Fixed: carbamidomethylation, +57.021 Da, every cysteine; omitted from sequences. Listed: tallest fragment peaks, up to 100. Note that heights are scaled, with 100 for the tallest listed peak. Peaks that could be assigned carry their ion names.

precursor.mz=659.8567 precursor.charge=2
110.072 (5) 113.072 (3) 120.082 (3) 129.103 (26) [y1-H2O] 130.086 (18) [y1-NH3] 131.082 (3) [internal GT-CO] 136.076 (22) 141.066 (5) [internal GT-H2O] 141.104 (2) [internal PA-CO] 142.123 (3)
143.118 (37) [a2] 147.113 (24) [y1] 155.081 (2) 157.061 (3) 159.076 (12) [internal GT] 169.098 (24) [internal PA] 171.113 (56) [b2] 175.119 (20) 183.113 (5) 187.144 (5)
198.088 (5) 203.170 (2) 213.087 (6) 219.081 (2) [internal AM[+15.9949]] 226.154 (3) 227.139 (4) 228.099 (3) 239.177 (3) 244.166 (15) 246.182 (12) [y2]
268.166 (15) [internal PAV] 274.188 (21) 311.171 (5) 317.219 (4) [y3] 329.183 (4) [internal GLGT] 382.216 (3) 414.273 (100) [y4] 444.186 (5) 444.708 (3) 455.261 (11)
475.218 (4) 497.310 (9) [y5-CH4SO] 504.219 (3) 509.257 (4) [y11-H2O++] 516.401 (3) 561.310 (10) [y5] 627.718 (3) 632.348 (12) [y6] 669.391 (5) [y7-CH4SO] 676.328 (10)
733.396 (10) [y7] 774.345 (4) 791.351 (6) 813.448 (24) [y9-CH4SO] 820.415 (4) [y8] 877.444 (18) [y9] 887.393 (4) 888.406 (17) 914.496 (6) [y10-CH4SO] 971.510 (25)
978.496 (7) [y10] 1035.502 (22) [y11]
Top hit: IGLGTGSTAM[+15.9949]PAVK
Assignment confidence: 0.99
Runners-up: n/a
Formula: C56H99N15O19S
Theoretical neutral mass: 1317.6962 Da
Mass error: +2.0 ppm
Intensity explained: 66%
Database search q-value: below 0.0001
Order not shown by the fragments: I1-G2

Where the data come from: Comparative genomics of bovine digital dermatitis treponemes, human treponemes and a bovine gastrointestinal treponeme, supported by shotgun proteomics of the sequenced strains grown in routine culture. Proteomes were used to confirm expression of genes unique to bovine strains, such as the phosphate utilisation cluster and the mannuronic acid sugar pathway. Experimental condition: material: cell pellet. Protease: trypsin. Mass spectrometer: Q Exactive.